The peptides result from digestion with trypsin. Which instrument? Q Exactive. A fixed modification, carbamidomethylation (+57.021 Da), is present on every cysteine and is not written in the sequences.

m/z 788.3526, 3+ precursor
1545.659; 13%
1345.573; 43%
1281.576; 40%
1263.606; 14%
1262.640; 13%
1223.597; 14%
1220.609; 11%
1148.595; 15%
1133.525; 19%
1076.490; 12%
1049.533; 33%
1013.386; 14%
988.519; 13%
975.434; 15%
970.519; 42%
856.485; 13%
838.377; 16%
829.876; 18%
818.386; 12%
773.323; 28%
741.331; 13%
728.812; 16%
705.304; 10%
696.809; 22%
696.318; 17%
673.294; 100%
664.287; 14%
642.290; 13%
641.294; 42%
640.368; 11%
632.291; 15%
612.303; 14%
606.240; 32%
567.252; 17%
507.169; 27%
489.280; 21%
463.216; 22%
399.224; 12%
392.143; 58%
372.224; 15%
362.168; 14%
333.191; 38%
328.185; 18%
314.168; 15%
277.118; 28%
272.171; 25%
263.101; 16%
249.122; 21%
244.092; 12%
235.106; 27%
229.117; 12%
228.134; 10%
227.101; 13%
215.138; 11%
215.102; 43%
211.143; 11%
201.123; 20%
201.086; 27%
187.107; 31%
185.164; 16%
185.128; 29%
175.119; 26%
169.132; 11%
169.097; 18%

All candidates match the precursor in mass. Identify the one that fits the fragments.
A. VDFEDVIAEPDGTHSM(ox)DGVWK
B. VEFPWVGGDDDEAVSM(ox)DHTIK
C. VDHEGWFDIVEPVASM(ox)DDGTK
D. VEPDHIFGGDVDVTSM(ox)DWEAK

Select A (VDFEDVIAEPDGTHSM(ox)DGVWK).

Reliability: secure
Peak assignments:
* 187.107 = a(2)
* 215.102 = b(2)
* 314.168 = int IAE
* 328.185 = int DVI
* 333.191 = y(2)
* 362.168 = b(3)
* 392.143 = int DFE
* 399.224 = int DVIA
* 489.280 = y(4)
* 507.169 = int DFED
* 567.252 = y(10)(2+)
* 606.240 = b(5)
* 641.294 = y(12)-CH4SO(2+)
* 664.287 = y(12)-H2O(2+)
* 673.294 = y(12)(2+)
* 705.304 = b(6)
* 728.812 = y(13)-H2O(2+)
* 741.331 = y(14)-CH4SO(2+)
* 773.323 = y(14)(2+)
* 818.386 = b(7)
* 829.876 = y(15)(2+)
* 838.377 = y(7)
* 975.434 = y(8)
* 1076.490 = y(9)
* 1133.525 = y(10)
* 1281.576 = y(12)-CH4SO
* 1345.573 = y(12)
* 1545.659 = y(14)